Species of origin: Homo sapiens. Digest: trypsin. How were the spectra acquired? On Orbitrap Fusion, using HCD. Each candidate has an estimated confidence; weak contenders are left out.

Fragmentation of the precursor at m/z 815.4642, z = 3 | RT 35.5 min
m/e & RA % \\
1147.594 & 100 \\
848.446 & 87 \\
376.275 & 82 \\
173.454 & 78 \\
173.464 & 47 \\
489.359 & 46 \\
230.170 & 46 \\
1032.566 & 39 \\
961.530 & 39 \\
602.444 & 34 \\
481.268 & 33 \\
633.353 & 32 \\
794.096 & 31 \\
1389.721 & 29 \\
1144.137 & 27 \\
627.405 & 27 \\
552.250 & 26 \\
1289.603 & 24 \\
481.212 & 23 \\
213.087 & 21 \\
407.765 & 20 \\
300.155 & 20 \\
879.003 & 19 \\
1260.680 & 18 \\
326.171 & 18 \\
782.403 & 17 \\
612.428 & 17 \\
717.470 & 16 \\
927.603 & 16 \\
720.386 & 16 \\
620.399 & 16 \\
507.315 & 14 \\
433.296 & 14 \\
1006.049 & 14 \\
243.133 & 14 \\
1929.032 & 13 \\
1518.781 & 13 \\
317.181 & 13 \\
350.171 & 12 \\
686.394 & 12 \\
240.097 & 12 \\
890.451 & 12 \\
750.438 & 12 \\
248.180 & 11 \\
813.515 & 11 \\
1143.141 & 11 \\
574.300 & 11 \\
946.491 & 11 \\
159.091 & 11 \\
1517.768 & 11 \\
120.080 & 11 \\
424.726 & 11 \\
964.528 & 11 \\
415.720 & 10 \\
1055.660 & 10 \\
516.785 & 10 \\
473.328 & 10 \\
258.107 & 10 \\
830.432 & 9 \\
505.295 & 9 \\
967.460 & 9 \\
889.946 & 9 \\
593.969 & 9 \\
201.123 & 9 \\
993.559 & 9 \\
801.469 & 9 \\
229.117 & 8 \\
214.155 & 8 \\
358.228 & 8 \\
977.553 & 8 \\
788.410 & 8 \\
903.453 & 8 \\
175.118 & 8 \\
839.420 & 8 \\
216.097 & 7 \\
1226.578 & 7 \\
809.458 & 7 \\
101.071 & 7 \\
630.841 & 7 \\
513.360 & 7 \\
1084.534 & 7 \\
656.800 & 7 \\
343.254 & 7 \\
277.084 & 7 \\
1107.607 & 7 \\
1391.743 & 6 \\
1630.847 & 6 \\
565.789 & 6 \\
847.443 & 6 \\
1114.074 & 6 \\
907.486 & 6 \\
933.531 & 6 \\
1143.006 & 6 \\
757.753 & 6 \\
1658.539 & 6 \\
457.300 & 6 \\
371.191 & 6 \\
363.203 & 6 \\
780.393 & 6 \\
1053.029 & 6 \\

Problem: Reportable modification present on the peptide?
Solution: Yes, this peptide carries a TMT 6/10/11-plex tag on the N-terminus, deamidation on Q10 and a TMT 6/10/11-plex tag on K17.

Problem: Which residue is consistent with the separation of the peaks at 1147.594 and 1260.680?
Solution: The difference is 113.086, which corresponds to leucine or isoleucine (L/I), residue mass 113.084.

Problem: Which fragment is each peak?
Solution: 376.275 is y1; 489.359 is y2; 602.444 is y3; 717.470 is y4; 407.765 is y5 2+; 927.603 is y6; 1055.660 is y7; 358.228 is b1; 505.295 is b2; 633.353 is b3; 720.386 is b4; 848.446 is b5; 961.530 is b6; 1032.566 is b7; 1147.594 is b8; 1260.680 is b9; 1389.721 is b10; 1517.768 is b11; 1630.847 is b12; 830.432 is b5-H2O; 933.531 is a6; 809.458 is precursor-H2O 3+; 300.155 is internal LAD; 326.171 is internal LPD; 371.191 is internal LQ(+0.98)Q; 101.071 is imm(Q); 120.080 is imm(F); 230.170 is whole tag; 1518.781 is b11 13C

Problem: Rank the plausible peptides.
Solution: (+229.16)-QFQSQLADLQ(+0.98)QLPDILK(+229.16)
Confidence: 98%

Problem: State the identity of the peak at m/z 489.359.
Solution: The signal at m/z 489.359 is annotated y2: the last 2 residues (LK), charge 1+.

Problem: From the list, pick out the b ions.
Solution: b1, b2, b3, b4, b5, b6, b7, b8, b9, b10, b11 and b12.

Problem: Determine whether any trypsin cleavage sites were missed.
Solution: None present.